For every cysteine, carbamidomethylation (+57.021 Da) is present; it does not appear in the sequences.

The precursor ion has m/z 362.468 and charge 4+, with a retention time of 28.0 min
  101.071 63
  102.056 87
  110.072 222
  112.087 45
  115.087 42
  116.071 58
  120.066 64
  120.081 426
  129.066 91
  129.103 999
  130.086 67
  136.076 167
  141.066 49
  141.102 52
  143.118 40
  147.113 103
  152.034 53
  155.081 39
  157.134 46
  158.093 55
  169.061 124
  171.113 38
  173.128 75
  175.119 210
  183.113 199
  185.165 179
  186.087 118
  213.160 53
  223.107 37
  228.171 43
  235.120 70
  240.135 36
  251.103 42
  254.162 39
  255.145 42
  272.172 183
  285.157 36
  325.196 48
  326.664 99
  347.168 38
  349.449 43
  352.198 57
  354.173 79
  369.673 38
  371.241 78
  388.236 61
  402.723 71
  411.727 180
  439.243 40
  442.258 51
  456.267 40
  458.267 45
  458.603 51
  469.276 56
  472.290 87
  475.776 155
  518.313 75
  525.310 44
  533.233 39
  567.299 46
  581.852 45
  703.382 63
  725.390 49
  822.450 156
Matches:
1. GQVLVKPGSVKPHT: near certain, 99%
Monoisotopic mass: 1445.8354 Da; Cleavages seen: 8 of 13; Peptide ends: one end was not made by the enzyme; Residues whose order the peaks leave open: G1-Q2, G8-P12
Marked peaks: 101.07 is imm Q, 102.06 is y1-H2O, 110.07 is imm H, 120.07 is y1, 129.07 is y2^2+, 158.09 is a2, 169.06 is b2-NH3, 186.09 is b2, 285.16 is b3, 388.24 is y11^3+, 402.72 is y8-H2O^2+, 411.73 is y8^2+, 469.28 is int PGSVK, 475.78 is y9^2+, 525.31 is y10^2+, 581.85 is y11^2+, 725.39 is y7, 822.45 is y8

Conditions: The proteins underwent trypsin digestion. Fragmentation was carried out by HCD, with Q Exactive as the instrument.